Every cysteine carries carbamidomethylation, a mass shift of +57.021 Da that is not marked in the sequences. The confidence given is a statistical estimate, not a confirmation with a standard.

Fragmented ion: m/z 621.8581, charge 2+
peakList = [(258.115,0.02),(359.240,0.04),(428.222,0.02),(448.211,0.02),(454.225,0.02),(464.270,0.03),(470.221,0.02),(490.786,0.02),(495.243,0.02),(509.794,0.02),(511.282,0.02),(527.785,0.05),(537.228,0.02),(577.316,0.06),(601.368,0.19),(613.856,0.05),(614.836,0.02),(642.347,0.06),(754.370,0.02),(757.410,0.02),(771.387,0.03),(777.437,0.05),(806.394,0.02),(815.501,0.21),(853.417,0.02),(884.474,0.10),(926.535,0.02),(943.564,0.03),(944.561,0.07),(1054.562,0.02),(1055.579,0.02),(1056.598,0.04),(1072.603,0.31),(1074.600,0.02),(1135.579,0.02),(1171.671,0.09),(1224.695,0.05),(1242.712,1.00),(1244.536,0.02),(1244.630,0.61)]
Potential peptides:
#1 AVEQK[hydroxyisobutyryl]ELIAR | probable, 90%
Calculated mass: 1241.6980 Da | Error: +3.0 ppm | Explained intensity: 61% | Protein: Protein CASP (Cux1, P70403) | Measured neutral mass: 1241.702 Da | Order not shown by the fragments: I8-R10
Fragment ions: 359.240 y3 | 601.368 y5 | 815.501 y6 | 943.564 y7 | 1072.603 y8 | 1171.671 y9 | 642.347 b5 | 771.387 b6 | 884.474 b7 | 926.535 y7-NH3 | 1055.579 y8-NH3 | 754.370 b6-NH3 | 1242.712 parent

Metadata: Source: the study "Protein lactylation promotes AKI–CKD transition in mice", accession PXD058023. The sample material stems from Mus musculus. Recorded for this sample: material: kidney. Proteins were proteolysed with trypsin. Spectrometer: timsTOF Pro. These are deconvoluted peaks, so an ion of higher charge, the precursor included, can appear at its 1+ m/z.